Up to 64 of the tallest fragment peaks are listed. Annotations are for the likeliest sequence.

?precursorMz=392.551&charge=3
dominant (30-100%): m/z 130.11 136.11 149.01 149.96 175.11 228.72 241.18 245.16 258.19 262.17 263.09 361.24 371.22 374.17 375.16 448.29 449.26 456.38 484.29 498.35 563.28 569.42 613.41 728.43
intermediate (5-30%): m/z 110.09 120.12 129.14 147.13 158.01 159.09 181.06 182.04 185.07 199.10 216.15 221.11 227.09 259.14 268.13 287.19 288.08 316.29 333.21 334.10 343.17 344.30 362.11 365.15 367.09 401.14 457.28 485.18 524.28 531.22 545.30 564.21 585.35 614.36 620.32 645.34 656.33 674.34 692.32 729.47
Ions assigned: 175.11 -> y1+; 241.18 -> b2-NH3+; 258.19 -> b2+; 262.17 -> y2+; 343.17 -> a3+ or y3-H2O+; 361.24 -> y3+; 362.11 -> y3+ iso1; 371.22 -> b3+; 448.29 -> y4+; 484.29 -> b4+; 485.18 -> b4+ iso1; 563.28 -> y5+; 564.21 -> y5+ iso1; 613.41 -> b5+; 614.36 -> b5+ iso1; 692.32 -> y6+; 728.43 -> b6+; 729.47 -> b6+ iso1
Best candidate: TRLLEDSVSR [very strong]
Theoretical neutral mass: 1174.6306 Da; Source protein: Paralemmin-1 (PALM, O75781); Position in protein: 81-90; Measured neutral mass: 1174.631 Da; Order not shown by the fragments: T1-R2

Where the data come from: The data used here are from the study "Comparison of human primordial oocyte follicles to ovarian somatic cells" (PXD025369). The sample originates from Homo sapiens. Conditions of this sample: clinical group: ovarian surgery patients. The peptides result from digestion with trypsin. Note that the data were acquired on Orbitrap Eclipse with HCD fragmentation. Fragment masses are of low resolution, good to about 0.5 m/z.